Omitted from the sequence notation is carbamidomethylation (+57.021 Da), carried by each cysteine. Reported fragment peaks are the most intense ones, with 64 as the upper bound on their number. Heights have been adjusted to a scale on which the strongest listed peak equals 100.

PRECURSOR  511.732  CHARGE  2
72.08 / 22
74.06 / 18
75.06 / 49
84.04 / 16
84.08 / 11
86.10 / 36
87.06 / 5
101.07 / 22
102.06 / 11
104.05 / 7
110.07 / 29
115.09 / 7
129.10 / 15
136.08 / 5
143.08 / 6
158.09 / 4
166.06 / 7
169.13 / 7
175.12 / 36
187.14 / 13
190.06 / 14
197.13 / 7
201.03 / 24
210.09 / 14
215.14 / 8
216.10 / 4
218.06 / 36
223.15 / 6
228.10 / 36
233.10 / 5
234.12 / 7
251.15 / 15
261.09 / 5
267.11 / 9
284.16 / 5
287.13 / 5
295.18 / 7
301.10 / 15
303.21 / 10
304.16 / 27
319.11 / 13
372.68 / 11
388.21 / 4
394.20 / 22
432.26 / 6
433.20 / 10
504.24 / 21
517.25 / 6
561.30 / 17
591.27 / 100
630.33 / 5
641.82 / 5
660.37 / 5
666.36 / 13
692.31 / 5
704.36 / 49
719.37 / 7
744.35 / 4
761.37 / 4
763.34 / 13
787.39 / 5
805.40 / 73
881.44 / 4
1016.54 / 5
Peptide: GCTLSAEER
Probability correct: 0.99
Modified residues: only the fixed ones | Matched intensity: 54% | Bonds covered: 7 of 8 | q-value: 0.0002 | Neutral mass: 1021.449 Da
Matched peaks: 74.06 imm. T; 84.04 imm. E-H2O; 86.10 imm. L/I; 102.06 imm. E; 158.09 y1-NH3; 175.12 y1; 187.14 internal TL-CO; 190.06 a2; 197.13 internal TL-H2O; 215.14 internal TL; 218.06 b2; 287.13 y2-NH3; 301.10 b3-H2O; 304.16 y2; 319.11 b3; 394.20 y7-H2O²⁺; 433.20 y3; 504.24 y4; 591.27 y5; 704.36 y6; 787.39 y7-H2O; 805.40 y7

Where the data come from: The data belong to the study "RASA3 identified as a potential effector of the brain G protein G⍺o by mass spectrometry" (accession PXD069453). The sample derives from Mus musculus. Protease for the digest: trypsin. Precursors were fragmented using HCD; instrument: Q Exactive Plus.